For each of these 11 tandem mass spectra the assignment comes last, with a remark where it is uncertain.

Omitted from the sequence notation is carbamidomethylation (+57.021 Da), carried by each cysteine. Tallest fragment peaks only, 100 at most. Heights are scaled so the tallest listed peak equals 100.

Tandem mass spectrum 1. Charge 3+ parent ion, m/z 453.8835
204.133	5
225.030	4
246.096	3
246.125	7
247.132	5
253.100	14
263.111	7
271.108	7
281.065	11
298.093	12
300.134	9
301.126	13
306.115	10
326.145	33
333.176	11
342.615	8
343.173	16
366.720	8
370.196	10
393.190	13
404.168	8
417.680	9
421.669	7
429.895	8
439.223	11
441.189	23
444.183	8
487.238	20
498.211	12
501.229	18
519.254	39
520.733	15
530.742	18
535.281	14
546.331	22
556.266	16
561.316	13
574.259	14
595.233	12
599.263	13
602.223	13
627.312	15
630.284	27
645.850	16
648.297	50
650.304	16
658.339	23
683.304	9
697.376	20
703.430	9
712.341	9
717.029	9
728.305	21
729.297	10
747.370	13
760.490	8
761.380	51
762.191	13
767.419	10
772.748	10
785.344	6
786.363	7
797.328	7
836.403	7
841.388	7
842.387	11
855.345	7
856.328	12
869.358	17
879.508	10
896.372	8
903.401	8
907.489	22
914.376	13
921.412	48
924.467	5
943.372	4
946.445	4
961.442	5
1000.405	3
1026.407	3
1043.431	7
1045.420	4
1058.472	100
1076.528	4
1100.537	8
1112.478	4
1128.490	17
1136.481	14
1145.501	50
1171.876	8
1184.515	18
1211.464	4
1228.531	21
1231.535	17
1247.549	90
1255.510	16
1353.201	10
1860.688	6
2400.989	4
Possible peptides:
  LTSHCLEWEGK, probability 99%
PTMs: only the fixed ones; Monoisotopic mass: 1358.6289 Da; Protein: Disks large-associated protein 5 (Dlgap5, Q8K4R9); Order not shown by the fragments: L1-T2, G10-K11
Ions assigned: y2 = 204.133; b5^2 = 300.134; int TSH = 326.145; y3 = 333.176; int SHCL = 498.211; y4 = 519.254; y8-H2O^2 = 520.733; b5 = 599.263; y5-H2O = 630.284; y5 = 648.297; b6 = 712.341; y6 = 761.380; b7 = 841.388; y7-H2O = 903.401; y7 = 921.412; y8 = 1058.472; y9 = 1145.501; y10-H2O = 1228.531

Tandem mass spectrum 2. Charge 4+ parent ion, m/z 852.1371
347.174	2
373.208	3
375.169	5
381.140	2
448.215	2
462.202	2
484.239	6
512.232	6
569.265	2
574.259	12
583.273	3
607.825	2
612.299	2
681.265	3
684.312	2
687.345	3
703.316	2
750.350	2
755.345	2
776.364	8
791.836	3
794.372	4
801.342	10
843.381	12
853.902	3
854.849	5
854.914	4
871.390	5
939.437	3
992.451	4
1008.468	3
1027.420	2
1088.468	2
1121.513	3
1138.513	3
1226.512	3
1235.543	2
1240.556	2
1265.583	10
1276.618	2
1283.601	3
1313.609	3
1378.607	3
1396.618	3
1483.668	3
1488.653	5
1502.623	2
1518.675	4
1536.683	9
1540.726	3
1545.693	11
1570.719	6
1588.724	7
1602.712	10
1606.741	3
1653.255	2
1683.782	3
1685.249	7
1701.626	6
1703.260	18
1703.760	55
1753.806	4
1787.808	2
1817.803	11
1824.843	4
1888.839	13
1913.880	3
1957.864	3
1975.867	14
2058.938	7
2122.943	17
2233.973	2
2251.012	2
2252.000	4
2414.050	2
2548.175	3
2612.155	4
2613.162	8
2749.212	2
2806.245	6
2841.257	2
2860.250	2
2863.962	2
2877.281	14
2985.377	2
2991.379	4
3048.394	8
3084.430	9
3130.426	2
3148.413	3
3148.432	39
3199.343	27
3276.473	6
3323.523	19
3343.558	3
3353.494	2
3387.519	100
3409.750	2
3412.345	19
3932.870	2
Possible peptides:
  QETGIAGHPTYQFSANTGPAHYM(+15.99)TEGHLAM(+15.99)R, probability 99%
PTMs: oxidation on M23 and oxidation on M30; Monoisotopic mass: 3404.5303 Da; Protein: Dual specificity tyrosine-phosphorylation-regulated kinase 1A (Dyrk1a, Q61214); Order not shown by the fragments: Q1-E2, T3-I5, P9-T10, P19-H21, Y22-R31
Ions assigned: b5-NH3 = 512.232; b11-H2O^2 = 569.265; b6-NH3 = 583.273; b14-H2O^2 = 750.350; b8-H2O = 776.364; b8 = 794.372; b16-NH3^2 = 843.381; y23^3 = 871.390; b11-NH3 = 1138.513; y10 = 1240.556; b12-H2O = 1265.583; b12 = 1283.601; y11-CH4SO = 1313.609; y13 = 1545.693; b15-H2O = 1570.719; b15 = 1588.724; y14 = 1602.712; precursor^2 = 1703.260; y15 = 1703.760; y16-CH4SO = 1753.806; y16 = 1817.803; y17-CH4SO = 1824.843; y17 = 1888.839; y18-H2O = 1957.864; y18 = 1975.867; y19-CH4SO = 2058.938; y19 = 2122.943; y20-NH3 = 2233.973; y20 = 2251.012; y20+i = 2252.000; y21 = 2414.050; y23-CH4SO = 2548.175; y23 = 2612.155; y23+i = 2613.162; y24 = 2749.212; y25 = 2806.245; y26-NH3 = 2860.250; y26 = 2877.281; y29-CH4SO = 3084.430; y29-H2O = 3130.426; y29 = 3148.432

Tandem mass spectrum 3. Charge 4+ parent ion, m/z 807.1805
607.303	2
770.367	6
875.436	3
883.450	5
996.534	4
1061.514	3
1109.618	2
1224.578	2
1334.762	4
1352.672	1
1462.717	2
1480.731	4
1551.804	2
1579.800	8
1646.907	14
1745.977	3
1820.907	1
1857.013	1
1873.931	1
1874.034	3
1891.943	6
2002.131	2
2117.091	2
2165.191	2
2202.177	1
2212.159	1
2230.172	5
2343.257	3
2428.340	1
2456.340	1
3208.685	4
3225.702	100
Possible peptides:
  DGKTYLNWFLQRPGQSPQLLIYLMSTR, probability 60%
  something unlisted, probability 40%
Ions assigned: y11 = 1334.762; b16-H2O = 1873.931; b16 = 1891.943; b18 = 2117.091; a19 = 2202.177; b19-H2O = 2212.159; b19 = 2230.172; b20 = 2343.257; a21 = 2428.340; b21 = 2456.340

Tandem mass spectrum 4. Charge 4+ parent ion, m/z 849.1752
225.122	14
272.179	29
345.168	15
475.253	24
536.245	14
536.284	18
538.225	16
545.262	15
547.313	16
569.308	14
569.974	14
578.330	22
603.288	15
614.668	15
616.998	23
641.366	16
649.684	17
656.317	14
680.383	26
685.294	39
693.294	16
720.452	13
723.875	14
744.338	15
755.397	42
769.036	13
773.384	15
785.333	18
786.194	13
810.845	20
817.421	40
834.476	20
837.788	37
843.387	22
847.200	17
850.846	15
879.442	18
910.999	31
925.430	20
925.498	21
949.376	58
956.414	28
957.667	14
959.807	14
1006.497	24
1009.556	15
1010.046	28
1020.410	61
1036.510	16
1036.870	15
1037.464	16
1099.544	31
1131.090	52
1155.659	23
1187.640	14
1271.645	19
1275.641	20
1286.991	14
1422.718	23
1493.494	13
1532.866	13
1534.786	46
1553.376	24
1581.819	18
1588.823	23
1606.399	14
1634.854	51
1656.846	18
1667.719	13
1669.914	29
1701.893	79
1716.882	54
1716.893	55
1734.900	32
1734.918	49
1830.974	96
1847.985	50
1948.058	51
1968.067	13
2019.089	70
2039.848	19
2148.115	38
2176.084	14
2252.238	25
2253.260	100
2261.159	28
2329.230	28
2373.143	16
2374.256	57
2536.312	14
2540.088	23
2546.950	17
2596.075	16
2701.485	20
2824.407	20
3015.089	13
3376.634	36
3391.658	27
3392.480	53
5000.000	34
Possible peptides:
  HDLINQLQHNHALVTLVAENLATYM(+15.99)ESM(+15.99)R, probability 90%
PTMs: oxidation on M25 and oxidation on M28; Monoisotopic mass: 3392.6605 Da; Protein: Ubiquitin carboxyl-terminal hydrolase 9X (Usp9x, P70398); Order not shown by the fragments: H1-H9, N10-L13, E19-N20, T23-M25, E26-R29
Ions assigned: y4 = 538.225; b17^3 = 649.684; b14^2 = 817.421; y7 = 949.376; y8-CH4SO = 956.414; b18^2 = 1009.556; y8 = 1020.410; b9 = 1099.544; b20^2 = 1131.090; b21^2 = 1187.640; b13 = 1534.786; b15-H2O = 1716.893; b15 = 1734.900; b16-NH3 = 1830.974; b16 = 1847.985; b20 = 2261.159; b21 = 2374.256

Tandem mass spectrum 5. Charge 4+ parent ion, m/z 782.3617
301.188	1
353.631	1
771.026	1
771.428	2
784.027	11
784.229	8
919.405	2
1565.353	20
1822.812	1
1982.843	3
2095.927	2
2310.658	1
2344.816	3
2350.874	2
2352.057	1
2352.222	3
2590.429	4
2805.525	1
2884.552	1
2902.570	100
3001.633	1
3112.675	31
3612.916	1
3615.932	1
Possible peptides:
  DHNSHDVLLLCTSCHAISNYYDNHLK, probability 60%
  something unlisted, probability 40%
Ions assigned: b6^2 = 353.631; y15 = 1822.812; y16 = 1982.843; y17 = 2095.927

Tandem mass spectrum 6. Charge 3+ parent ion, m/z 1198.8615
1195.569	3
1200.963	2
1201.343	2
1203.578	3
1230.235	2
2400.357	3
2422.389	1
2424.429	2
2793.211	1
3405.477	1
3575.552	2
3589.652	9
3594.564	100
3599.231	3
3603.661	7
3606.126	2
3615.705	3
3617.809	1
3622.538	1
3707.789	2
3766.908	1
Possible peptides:
  TSEQLDQPIAACCFNHNGNIFAYASSYDWSK, probability 60%
  something unlisted, probability 40%
Ions assigned: y24 = 2793.211; precursor = 3594.564

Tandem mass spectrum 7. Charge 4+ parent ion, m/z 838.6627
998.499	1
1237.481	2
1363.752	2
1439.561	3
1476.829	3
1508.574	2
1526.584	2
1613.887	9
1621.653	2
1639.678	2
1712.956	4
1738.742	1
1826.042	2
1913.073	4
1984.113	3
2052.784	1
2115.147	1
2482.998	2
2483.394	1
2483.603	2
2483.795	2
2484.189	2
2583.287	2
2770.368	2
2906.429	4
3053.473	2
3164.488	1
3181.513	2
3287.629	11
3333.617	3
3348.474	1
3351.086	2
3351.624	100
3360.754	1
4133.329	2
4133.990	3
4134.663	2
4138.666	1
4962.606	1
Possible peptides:
  GLQM(+15.99)HGQHDGCMASLVHLAFQIYEALRPR, probability 90%
PTMs: oxidation on M4; Monoisotopic mass: 3350.6223 Da; Protein: Exportin-5 (Xpo5, Q924C1); Order not shown by the fragments: G1-L2, H5-C11, A19-R29
Ions assigned: b11 = 1237.481; y11 = 1363.752; b13 = 1439.561; y12 = 1476.829; b14-H2O = 1508.574; b14 = 1526.584; y13 = 1613.887; b15-H2O = 1621.653; b15 = 1639.678; y14 = 1712.956; b16 = 1738.742; y15 = 1826.042; y16 = 1913.073; y17 = 1984.113; y18 = 2115.147; y25 = 2906.429; y26 = 3053.473; y27-NH3 = 3164.488; y27 = 3181.513; precursor = 3351.624

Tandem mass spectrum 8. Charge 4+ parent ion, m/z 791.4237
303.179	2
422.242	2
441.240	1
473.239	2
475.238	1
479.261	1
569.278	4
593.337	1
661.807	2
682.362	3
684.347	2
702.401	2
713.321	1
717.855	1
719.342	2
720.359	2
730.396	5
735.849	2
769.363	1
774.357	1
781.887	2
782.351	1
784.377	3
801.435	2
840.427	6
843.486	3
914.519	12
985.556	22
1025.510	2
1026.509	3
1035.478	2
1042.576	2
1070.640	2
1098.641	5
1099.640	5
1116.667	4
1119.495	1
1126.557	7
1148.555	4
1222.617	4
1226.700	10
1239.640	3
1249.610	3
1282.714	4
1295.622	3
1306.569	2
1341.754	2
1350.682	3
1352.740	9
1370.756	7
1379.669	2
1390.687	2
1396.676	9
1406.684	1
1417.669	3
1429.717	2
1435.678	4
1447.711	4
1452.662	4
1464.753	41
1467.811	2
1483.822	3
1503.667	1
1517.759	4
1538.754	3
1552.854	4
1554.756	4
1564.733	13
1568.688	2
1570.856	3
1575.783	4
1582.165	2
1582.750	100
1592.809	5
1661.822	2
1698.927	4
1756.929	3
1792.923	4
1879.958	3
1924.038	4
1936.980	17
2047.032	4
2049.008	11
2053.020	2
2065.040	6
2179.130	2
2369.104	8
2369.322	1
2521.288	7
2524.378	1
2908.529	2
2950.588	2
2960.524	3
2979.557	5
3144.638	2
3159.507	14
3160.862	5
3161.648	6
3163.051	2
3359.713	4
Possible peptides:
  AIASLHHLAALQGSLSQPQITGQGTLEHQR, probability 99%
PTMs: none; Monoisotopic mass: 3161.6694 Da; Protein: Integrator complex subunit 10 (Ints10, Q8K2A7); Order not shown by the fragments: A1-H6, G22-Q23, G24-T25, E27-H28, Q29-R30
Ions assigned: y2 = 303.179; b8^2 = 422.242; int SLHH = 475.238; y4 = 569.278; b6 = 593.337; y5 = 682.362; y12^2 = 684.347; a7 = 702.401; b7 = 730.396; y7 = 840.427; b8 = 843.486; b9 = 914.519; b10 = 985.556; y9 = 1025.510; a11 = 1070.640; b11 = 1098.641; b11+i = 1099.640; y10 = 1126.557; y11-NH3 = 1222.617; b12 = 1226.700; y11 = 1239.640; y12-NH3 = 1350.682; b14-H2O = 1352.740; b14 = 1370.756; y13 = 1464.753; b15 = 1483.822; b16-H2O = 1552.854; b16 = 1570.856; y14-NH3 = 1575.783; y14 = 1592.809; y15-H2O = 1661.822; b17 = 1698.927; y16 = 1792.923; y17 = 1879.958; b19 = 1924.038; y18 = 1936.980; y19-H2O = 2047.032; y19 = 2065.040; y28-H2O = 2960.524

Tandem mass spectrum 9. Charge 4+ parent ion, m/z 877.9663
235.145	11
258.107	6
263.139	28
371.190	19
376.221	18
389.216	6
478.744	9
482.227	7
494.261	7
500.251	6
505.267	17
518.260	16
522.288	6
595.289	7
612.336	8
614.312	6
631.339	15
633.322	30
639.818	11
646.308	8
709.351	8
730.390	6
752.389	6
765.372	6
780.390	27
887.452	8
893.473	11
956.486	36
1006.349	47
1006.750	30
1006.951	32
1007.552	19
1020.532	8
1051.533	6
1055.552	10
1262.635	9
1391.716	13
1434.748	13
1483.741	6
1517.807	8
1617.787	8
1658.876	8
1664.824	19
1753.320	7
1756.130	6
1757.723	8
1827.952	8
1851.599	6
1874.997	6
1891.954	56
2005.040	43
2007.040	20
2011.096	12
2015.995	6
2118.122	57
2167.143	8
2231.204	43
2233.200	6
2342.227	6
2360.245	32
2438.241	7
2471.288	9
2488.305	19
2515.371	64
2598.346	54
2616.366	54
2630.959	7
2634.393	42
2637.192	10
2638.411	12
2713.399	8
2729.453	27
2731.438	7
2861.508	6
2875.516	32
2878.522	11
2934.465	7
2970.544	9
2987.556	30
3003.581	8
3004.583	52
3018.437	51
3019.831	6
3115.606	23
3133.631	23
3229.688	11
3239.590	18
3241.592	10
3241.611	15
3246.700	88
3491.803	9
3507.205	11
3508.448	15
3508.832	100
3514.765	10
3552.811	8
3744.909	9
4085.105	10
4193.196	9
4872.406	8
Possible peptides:
  YVLEQFLQQELLINITEHELVPEHVVM(+15.99)TK, probability 99%
PTMs: oxidation on M27; Monoisotopic mass: 3507.8323 Da; Protein: DNA-directed RNA polymerases I, II, and III subunit RPABC1 (Polr2e, Q80UW8); Order not shown by the fragments: Y1-V2, N14-I15, T16-E17, H18-L20, P22-E23, H24-V25, V26-K29
Ions assigned: a2 = 235.145; int EQ = 258.107; b2 = 263.139; int LEQ = 371.190; b3 = 376.221; int QFL = 389.216; y8^2 = 478.744; y4 = 494.261; b4 = 505.267; int LEQF = 518.260; b5 = 633.322; y6 = 730.390; b6 = 780.390; b7 = 893.473; y8 = 956.486; y9 = 1055.552; b11 = 1391.716; y12 = 1434.748; y14 = 1664.824; y16-CH4SO = 1827.952; y16 = 1891.954; y17 = 2005.040; y18 = 2118.122; y19 = 2231.204; y20-H2O = 2342.227; y20 = 2360.245; y21-NH3 = 2471.288; y21 = 2488.305; y22-H2O = 2598.346; y22 = 2616.366; y23 = 2729.453; y25-NH3 = 2987.556; y25 = 3004.583; y26-H2O = 3115.606; y26 = 3133.631; y27-NH3 = 3229.688; y27 = 3246.700; precursor = 3508.832

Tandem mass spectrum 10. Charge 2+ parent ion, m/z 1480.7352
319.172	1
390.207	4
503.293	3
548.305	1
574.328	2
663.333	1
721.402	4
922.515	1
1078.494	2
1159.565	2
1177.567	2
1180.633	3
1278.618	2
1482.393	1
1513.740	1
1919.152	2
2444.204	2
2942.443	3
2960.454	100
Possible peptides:
  YSAIIDSDNVVTGLNNYAESIFALAGSR, probability 90%
PTMs: none; Monoisotopic mass: 2959.4563 Da; Protein: Fidgetin-like protein 1 (Fignl1, Q8BPY9); Order not shown by the fragments: Y1-I5, S7-V10, G13-I21, G26-R28
Ions assigned: y3 = 319.172; y4 = 390.207; y5 = 503.293; b5 = 548.305; y6 = 574.328; b6 = 663.333; y7 = 721.402; b10 = 1078.494; b11-H2O = 1159.565; b11 = 1177.567; b12 = 1278.618; precursor = 2960.454

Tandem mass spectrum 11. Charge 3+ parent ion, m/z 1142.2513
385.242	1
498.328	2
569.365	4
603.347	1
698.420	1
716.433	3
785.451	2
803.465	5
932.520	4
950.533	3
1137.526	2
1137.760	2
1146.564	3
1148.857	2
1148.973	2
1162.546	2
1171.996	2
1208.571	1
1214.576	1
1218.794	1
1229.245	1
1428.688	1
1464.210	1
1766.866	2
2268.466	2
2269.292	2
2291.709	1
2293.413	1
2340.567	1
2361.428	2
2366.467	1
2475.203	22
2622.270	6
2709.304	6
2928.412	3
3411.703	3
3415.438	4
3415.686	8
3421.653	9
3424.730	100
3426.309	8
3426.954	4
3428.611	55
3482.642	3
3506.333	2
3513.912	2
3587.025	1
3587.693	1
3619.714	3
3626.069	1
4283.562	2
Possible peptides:
  LSLALAFSFPPVASEQPHSELGNTQQQTELGK, probability 90%
PTMs: none; Monoisotopic mass: 3423.7310 Da; Protein: Fructose-bisphosphate aldolase (Aldoa, A6ZI44); Order not shown by the fragments: L1-A4, P10-Q16, P17-G22, N23-K32
Ions assigned: b4 = 385.242; b5 = 498.328; b6 = 569.365; b7-H2O = 698.420; b7 = 716.433; b8-H2O = 785.451; b8 = 803.465; b9-H2O = 932.520; b9 = 950.533; y10 = 1146.564; y26^2 = 1428.688; y27^2 = 1464.210; y16 = 1766.866; y23 = 2475.203; y25 = 2709.304; precursor = 3424.730

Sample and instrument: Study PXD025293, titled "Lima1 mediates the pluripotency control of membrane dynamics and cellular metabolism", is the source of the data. The sample originates from Mus musculus. Proximity-biotinylated lysates (1 mg) digested with LysC/trypsin; biotinylated peptides enriched with anti-biotin antibody beads; C18 Stage tips; nanoElute C18 90 min gradient; timsTOF Pro positive mode PASEF. Cleavage enzyme: trypsin. Note that the instrument was timsTOF Pro. Fragments with a clear isotope pattern were recalculated as singly charged ions.